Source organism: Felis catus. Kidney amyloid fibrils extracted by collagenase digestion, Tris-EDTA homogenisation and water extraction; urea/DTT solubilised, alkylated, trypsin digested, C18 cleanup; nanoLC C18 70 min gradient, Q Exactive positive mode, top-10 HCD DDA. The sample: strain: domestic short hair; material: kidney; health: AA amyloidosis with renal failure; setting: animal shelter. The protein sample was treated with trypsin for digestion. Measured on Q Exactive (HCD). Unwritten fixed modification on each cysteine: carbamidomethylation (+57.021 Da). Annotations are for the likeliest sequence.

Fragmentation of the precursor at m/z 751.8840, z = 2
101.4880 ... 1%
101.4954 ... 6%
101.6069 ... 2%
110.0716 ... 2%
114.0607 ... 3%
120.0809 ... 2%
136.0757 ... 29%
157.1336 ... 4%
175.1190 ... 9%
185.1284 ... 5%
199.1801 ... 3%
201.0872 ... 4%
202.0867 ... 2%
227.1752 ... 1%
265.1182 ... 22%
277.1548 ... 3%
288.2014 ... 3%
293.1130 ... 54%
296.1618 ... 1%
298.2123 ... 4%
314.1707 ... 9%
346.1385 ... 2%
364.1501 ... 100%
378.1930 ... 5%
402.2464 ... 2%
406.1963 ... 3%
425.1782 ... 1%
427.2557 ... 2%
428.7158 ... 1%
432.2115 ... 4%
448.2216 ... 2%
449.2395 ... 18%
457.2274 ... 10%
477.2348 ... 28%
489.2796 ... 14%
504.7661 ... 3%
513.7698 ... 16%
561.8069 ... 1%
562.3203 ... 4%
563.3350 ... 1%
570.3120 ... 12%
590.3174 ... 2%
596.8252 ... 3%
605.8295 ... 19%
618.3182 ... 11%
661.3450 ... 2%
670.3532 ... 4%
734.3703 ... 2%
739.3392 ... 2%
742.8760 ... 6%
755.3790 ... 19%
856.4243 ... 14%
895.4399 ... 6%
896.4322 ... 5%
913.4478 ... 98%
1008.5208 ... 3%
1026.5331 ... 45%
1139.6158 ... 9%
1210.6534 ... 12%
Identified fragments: b3 (364.1501); y8 (913.4478); b2 (293.1130); y9 (1026.5331); immonium Y (136.0757); b4 (477.2348); a2 (265.1182); y11++ (605.8295); y6 (755.3790); a4 (449.2395); y9++ (513.7698); y7 (856.4243); y4 (489.2796); y11 (1210.6534); y10++ (570.3120); y5 (618.3182); y8++ (457.2274); y1 (175.1190); int. EAL (314.1707); y10 (1139.6158); precursor-H2O++ (742.8760); y8-H2O (895.4399); y6++ (378.1930); int. AL (185.1284); int. ALI (298.2123); int. EA (201.0872); a5 (562.3203); int. AL-CO (157.1336); y12++ (670.3532); y9-H2O (1008.5208); y2 (288.2014); int. LI-CO (199.1801); y9-H2O++ (504.7661); y11-H2O++ (596.8252); y12-H2O++ (661.3450); b5 (590.3174); int. EALI (427.2557); y8-H2O++ (448.2216); immonium H (110.0716); y3 (402.2464); b3-H2O (346.1385); y7++ (428.7158); int. GTHE (425.1782); int. LI (227.1752); int. EAL-H2O (296.1618)
Peptide call: YEALIGTHESNIR 99%
Mods: none | Calculated mass: 1501.7525 Da | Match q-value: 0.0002 | From protein: Fibrinogen C-terminal domain-containing protein (FGG, A0ABI7YZQ5) | Protein's organism: Felis catus | Neutral mass: 1501.753 Da | Residues the ladder does not order: none